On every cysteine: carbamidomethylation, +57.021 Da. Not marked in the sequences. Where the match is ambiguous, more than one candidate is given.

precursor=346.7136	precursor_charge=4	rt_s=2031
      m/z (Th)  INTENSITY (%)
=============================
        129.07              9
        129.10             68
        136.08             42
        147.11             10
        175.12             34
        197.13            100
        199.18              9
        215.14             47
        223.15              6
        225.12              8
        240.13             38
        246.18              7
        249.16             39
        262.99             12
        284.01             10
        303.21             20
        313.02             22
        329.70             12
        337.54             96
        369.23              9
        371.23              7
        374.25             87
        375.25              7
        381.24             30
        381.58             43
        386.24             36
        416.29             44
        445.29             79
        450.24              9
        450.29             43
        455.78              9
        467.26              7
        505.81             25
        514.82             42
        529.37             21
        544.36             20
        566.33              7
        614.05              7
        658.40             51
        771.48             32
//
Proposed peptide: ELIEKINVAAKR
Reliability: near certain, 99%
Modified residues: none
Elemental formula: C61H110N18O18
Theoretical neutral mass: 1382.8245 Da
Share of listed intensity explained: 48%
Taxon: Homo sapiens
Neutral mass: 1382.825 Da
Peak annotations:
175.12	y1
215.14	a2
223.15	y4^2
225.12	b2-H2O
303.21	y2
329.70	y6^2
371.23	int(IEK)
374.25	y3
381.24	y10^3
386.24	y7^2
445.29	y4
450.29	y8^2
505.81	y9-H2O^2
514.82	y9^2
544.36	y5
658.40	y6
771.48	y7

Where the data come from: The sample was sourced from Homo sapiens. For digestion, trypsin was used. The data were collected using HCD fragmentation.